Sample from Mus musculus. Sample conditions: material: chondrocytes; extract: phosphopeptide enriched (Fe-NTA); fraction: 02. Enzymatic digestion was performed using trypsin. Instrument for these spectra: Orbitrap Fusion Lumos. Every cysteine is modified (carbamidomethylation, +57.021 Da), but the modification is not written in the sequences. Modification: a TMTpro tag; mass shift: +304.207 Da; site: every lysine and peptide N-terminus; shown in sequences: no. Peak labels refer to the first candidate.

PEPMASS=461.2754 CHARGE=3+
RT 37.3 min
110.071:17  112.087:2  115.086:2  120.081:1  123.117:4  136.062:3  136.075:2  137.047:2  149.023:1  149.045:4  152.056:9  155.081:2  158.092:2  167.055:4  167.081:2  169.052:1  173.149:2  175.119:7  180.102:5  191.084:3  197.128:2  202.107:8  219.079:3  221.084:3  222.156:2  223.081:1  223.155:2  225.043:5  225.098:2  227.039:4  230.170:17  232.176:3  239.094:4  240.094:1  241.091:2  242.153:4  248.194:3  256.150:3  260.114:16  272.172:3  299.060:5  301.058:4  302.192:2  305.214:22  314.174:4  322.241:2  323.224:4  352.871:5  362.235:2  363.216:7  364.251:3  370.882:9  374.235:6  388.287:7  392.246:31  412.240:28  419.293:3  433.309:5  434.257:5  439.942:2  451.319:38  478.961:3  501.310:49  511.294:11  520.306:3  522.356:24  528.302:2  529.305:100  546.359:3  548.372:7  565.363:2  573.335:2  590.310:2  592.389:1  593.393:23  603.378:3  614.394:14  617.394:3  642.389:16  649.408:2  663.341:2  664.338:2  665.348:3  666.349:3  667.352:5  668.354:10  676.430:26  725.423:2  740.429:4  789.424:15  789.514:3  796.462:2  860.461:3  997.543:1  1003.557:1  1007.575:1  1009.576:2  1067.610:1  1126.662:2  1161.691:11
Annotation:
110.07,imm. H
191.08,internal M(+15.99)A-CO
219.08,internal M(+15.99)A
256.15,b2-H2O^2
305.21,tag ion
364.25,a1
392.25,b1
433.31,y1-H2O
439.94,p-CH4SO^3
451.32,y1
501.31,a2
511.29,b2-H2O
522.36,y2
529.31,b2
593.39,y3
614.39,a3
642.39,b3
676.43,y4-CH4SO
725.42,b4-CH4SO
740.43,y4
789.42,b4
789.51,y5-CH4SO
796.46,b5-CH4SO
860.46,b5
Assignment: SHIM(+15.99)AAK (0.99)
Modified residues: oxidation on M4; Formula: C48[13C]14H106N12[15N]4O16S; Monoisotopic mass: 1380.8045 Da; Precursor error: -0.1 ppm; Backbone bonds with an ion: 6 of 6; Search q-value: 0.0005; Species: Mus musculus; Order taken from the database: none